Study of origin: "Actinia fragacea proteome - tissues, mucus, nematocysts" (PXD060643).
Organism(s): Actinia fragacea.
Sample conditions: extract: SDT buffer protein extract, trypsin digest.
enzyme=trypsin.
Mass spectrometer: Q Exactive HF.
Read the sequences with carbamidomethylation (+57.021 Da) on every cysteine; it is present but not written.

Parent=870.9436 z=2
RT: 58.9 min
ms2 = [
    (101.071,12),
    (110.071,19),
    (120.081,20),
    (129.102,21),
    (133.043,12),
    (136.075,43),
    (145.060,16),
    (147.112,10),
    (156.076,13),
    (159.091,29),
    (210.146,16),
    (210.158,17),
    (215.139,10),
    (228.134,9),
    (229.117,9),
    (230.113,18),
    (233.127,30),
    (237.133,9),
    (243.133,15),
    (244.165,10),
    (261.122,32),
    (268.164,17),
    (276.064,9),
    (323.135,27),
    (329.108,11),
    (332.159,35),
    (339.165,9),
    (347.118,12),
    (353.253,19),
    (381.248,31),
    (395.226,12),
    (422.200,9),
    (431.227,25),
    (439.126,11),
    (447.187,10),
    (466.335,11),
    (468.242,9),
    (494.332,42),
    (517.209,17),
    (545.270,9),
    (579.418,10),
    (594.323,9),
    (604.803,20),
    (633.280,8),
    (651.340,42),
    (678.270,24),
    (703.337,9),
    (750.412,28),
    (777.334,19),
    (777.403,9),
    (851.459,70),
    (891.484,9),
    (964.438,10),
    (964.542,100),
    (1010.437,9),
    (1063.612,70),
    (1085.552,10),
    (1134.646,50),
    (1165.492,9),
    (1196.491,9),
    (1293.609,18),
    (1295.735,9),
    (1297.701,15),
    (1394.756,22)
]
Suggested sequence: GSSDPYAVITVGAQTFK
Conf.: firm, 99%
PTMs: none | Elemental formula: C78H121N19O26 | Explained intensity: 60% | Backbone bonds with an ion: 12 of 16 | Source protein: Extended synaptotagmin-2-A-like isoform X1 (LOC116301742, A0A6P8IIN0) | Residues the ladder does not order: G1-S2, S3-D4, A13-Q14, T15-F16
Peak identities: 101.071 immonium Q | 120.081 immonium F | 129.102 y1-H2O | 136.075 immonium Y | 145.060 b2 | 147.112 y1 | 215.139 internal IT | 228.134 internal VGA | 230.113 internal QT | 233.127 internal PY-CO | 261.122 internal PY | 329.108 b4-H2O | 332.159 internal PYA | 347.118 b4 | 395.226 y3 | 431.227 internal PYAV | 447.187 internal DPYA | 594.323 y5 | 651.340 y6 | 678.270 b7 | 750.412 y7 | 777.334 b8 | 851.459 y8 | 964.542 y9 | 1063.612 y10 | 1134.646 y11 | 1297.701 y12 | 1394.756 y13